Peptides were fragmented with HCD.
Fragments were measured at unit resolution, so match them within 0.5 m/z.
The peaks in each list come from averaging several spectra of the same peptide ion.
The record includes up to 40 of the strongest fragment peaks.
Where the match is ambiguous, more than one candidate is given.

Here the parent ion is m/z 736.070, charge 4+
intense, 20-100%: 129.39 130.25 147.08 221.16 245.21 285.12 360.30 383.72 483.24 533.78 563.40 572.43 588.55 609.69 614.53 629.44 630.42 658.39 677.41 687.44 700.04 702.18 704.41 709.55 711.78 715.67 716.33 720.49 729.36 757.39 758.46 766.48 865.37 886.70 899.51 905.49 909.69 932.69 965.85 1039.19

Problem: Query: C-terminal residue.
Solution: Lysine (K)

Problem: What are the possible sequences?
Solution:
1) M[Oxidation]HDEEVNEDLDSRDDIM[Oxidation]VHGPDNVK - very strong

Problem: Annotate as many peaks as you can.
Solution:
* 147.08 = y(1)
* 360.30 = y(3)
* 572.43 = y(5)
* 629.44 = y(6)
* 766.48 = y(7)
* 865.37 = y(8)
* 563.40 = y(10)(2+)
* 533.78 = y(14)(3+)
* 886.70 = y(23)(3+)
* 285.12 = b(2)
* 658.39 = b(5)
* 757.39 = b(6)
* 715.67 = b(12)(2+)
* 965.85 = b(16)(2+)
* 1039.19 = b(17)(2+)
* 932.69 = b(24)(3+)

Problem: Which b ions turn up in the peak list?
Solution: b2, b5, b6, b12, b16, b17 and b24.

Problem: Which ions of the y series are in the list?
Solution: y1, y3, y5, y6, y7, y8, y10, y14 and y23.